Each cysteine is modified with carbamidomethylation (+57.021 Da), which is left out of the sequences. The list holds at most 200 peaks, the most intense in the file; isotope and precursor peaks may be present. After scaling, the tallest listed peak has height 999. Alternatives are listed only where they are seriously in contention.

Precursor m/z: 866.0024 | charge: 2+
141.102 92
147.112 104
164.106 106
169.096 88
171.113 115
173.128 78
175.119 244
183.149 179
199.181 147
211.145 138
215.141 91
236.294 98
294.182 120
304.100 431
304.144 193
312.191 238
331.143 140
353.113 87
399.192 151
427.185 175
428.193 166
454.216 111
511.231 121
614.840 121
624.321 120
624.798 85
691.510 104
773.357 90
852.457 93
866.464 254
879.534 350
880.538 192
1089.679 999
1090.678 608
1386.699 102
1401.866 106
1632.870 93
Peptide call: IGCPLTPLPPVNIAIR (fairly high)
Monoisotopic mass: 1729.9913 Da; Mass error: -0.6 ppm; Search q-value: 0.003; From protein: Rab3 GTPase-activating protein catalytic subunit (RAB3GAP1, A0A3Q1MFP2); Position in protein: 216-231; Protein's organism: Bos taurus; Observed mass: 1729.990 Da; Residues the ladder does not order: I1-G2, P4-T6, P7-L8, P9-I15
Fragment assignments:
| m/z | ion |
|---|---|
| 171.113 | b2 |
| 175.119 | y1 |
| 294.182 | int. PPV |
| 312.191 | int. PLT |
| 331.143 | b3 |
| 428.193 | int. GCPL |
| 624.321 | b6-H2O |
| 852.457 | b8 |
| 879.534 | y8 |
| 880.538 | y8 M+1 |
| 1089.679 | y10 |
| 1090.678 | y10 M+1 |

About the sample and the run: Biological source: Bos taurus. Digest: trypsin. Instrument: Q Exactive HF (fragmentation by HCD).